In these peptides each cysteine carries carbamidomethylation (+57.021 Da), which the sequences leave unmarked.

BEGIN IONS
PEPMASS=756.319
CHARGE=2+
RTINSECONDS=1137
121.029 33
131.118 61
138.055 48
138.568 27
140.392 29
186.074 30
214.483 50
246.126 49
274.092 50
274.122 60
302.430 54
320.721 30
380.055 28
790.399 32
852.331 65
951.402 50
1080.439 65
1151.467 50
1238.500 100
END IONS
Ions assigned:
- 852.33: y7
- 951.40: y8
- 1080.44: y9
- 1151.47: y10
- 1238.50: y11
- 274.12: b2
- 246.13: a2
Peptide call: LCSAEVCQCAEGK
Confidence in the match: 0.90
Chemical formula: C58H98N18O23S3
Monoisotopic mass: 1510.6214 Da
Explained intensity: 48%
Backbone bonds with an ion: 5 of 12
Observed mass: 1510.623 Da
Peptide ends: one end was not made by the enzyme
Order taken from the database: L1-C2, C7-K13

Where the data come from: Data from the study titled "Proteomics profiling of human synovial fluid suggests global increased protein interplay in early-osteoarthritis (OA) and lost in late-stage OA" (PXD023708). The sample is from Homo sapiens. Sample details: material: synovial fluid; clinical group: knee osteoarthritis. Digest: trypsin. Recorded with HCD fragmentation (instrument: Q Exactive HF-X).